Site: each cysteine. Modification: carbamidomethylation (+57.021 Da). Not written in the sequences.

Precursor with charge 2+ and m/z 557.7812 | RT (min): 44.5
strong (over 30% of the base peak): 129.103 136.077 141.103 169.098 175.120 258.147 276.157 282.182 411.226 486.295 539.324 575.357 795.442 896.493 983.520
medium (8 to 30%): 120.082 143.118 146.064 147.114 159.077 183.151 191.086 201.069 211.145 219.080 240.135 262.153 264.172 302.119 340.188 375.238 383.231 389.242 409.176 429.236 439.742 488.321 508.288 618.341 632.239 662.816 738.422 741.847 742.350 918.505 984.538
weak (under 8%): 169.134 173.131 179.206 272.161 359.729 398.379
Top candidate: MSTGYSILSR (99%)
PTMs: none
Formula: C47H79N13O16S
Calculated mass: 1113.5488 Da
Explained intensity: 31%
Backbone bonds with an ion: 9 of 9
Protein's organism: Arabidopsis thaliana
Precursor neutral mass: 1113.548 Da
Order taken from the database: none
Annotated peaks: [(136.077, "imm(Y)"), (175.120, "y1"), (191.086, "a2"), (201.069, "b2-18"), (219.080, "b2"), (262.153, "y2"), (302.119, "b3-18"), (375.238, "y3"), (409.176, "int STGY"), (439.742, "y8-18(2+)"), (488.321, "y4"), (575.357, "y5"), (738.422, "y6"), (795.442, "y7"), (896.493, "y8"), (983.520, "y9")]

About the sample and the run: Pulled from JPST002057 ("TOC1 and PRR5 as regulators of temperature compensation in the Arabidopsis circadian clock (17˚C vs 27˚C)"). The biological material was derived from Arabidopsis thaliana. The proteins had been digested by trypsin. MS instrument: Orbitrap Exploris 480 | fragmentation: HCD.